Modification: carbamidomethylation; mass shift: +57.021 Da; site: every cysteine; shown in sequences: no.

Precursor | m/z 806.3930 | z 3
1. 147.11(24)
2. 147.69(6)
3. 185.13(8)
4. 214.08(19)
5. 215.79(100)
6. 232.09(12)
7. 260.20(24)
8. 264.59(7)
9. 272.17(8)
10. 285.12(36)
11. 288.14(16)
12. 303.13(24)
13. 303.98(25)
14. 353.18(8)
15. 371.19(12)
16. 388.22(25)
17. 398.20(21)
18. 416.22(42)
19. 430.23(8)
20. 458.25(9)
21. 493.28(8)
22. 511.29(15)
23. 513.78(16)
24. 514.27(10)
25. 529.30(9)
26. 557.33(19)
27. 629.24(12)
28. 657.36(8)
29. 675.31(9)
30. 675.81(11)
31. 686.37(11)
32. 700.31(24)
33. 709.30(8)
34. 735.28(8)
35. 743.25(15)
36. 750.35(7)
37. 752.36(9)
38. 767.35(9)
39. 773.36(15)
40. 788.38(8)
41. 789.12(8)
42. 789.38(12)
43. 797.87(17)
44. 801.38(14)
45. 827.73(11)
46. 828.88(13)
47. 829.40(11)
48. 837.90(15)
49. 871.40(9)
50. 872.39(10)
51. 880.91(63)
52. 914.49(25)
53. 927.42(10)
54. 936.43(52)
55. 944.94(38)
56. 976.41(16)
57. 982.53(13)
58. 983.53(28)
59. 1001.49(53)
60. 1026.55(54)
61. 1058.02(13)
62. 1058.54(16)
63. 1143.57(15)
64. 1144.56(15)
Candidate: SGSALLQSQSSTEDPKDEPAELK
Confidence: 99%
Theoretical neutral mass: 2416.1605 Da | Share of listed intensity explained: 52% | Backbone bonds with an ion: 11 of 22 | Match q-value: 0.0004 | From protein: E3 ubiquitin-protein ligase BRE1A (RNF20, A2VDP1) | Protein positions: 515-537 | Organism: Bos taurus | Precursor neutral mass: 2416.157 Da
Peak identities:
  147.11 y1
  260.20 y2
  557.33 y5
  686.37 y6
  1026.55 y9
  513.78 y9^2
  773.36 y14^2
  880.91 y16^2
  944.94 y17^2
  1001.49 y18^2
  1058.02 y19^2
  232.09 b3
  303.13 b4
  416.22 b5
  529.30 b6
  657.36 b7
  828.88 y15-NH3^2
  872.39 y16-NH3^2
  936.43 y17-NH3^2
  214.08 b3-H2O
  285.12 b4-H2O
  398.20 b5-H2O
  511.29 b6-H2O
  388.22 a5
  185.13 int. AL

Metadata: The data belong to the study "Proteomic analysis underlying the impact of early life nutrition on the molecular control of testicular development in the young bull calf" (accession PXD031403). This sample is of Bos taurus origin. Protease for the digest: trypsin. Instrument used: Q Exactive. Fragmentation used: HCD.